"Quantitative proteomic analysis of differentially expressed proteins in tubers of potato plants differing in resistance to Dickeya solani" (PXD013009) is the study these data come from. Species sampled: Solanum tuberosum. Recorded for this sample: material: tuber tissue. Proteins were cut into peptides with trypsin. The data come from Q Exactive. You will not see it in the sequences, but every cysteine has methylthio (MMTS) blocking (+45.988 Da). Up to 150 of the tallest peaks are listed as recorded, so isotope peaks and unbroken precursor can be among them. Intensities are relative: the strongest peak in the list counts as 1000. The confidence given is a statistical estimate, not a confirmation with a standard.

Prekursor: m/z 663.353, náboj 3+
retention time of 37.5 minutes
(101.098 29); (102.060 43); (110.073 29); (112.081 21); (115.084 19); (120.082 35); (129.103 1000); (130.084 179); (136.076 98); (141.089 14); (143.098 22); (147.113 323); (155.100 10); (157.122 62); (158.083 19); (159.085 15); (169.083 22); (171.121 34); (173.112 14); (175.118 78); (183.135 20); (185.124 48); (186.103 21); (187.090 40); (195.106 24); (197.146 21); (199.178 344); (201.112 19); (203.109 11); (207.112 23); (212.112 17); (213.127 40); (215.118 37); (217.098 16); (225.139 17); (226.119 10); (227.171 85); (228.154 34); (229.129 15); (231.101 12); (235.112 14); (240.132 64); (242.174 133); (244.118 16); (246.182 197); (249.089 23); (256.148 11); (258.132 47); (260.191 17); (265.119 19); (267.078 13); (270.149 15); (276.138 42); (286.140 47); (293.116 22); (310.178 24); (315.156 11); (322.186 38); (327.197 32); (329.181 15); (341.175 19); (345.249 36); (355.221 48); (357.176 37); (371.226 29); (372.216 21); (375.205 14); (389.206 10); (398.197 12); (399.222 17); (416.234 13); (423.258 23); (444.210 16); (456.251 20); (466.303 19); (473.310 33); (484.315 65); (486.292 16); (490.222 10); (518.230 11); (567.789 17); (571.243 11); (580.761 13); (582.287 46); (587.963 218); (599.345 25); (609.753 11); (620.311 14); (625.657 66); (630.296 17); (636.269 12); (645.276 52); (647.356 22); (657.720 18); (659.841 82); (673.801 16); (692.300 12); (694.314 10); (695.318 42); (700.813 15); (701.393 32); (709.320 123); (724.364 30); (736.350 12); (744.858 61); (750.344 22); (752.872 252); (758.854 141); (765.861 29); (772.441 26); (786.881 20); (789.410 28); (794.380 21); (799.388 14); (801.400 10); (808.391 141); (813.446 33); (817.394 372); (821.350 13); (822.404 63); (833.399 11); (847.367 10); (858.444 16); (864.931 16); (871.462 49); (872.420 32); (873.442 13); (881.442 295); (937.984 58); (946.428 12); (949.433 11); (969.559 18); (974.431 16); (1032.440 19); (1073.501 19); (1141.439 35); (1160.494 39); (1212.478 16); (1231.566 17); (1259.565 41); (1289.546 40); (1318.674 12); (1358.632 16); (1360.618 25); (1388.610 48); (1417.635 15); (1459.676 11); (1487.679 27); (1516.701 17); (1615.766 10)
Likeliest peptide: ILKEGEGYERPNEGAVVK - 99%
PTMs: none
Cleavages seen: 12 of 17
Precursor neutral mass: 1987.037 Da
Stretches of unproven order: G7-R10, P11-E13
Ion assignments:
* 129.103 = y1-H2O
* 817.394 = y15²⁺
* 199.178 = a2
* 147.113 = y1
* 881.442 = y16²⁺
* 752.872 = y14²⁺
* 587.963 = y16³⁺
* 246.182 = y2
* 130.084 = y1-NH3
* 808.391 = y15-H2O²⁺
* 136.076 = Y immonium
* 659.841 = y12²⁺
* 625.657 = y17³⁺
* 484.315 = b4
* 822.404 = b15²⁺
* 937.984 = y17²⁺
* 345.249 = y3
* 813.446 = y8
* 473.310 = y5
* 724.364 = y13²⁺
* 371.226 = int LKE
* 293.116 = int YE
* 786.881 = b14²⁺
* 265.119 = int YE-CO
* 466.303 = b4-H2O
* 444.210 = int KEGE
* 873.442 = b8-NH3
* 1318.674 = y12
* 1615.766 = y15-H2O
Likely interfering peptide: VDAAVVAPTKPMK, charge 2, m/z 663.88; its peaks: b3 286.140, b4 357.176, y3 375.205, y7 772.441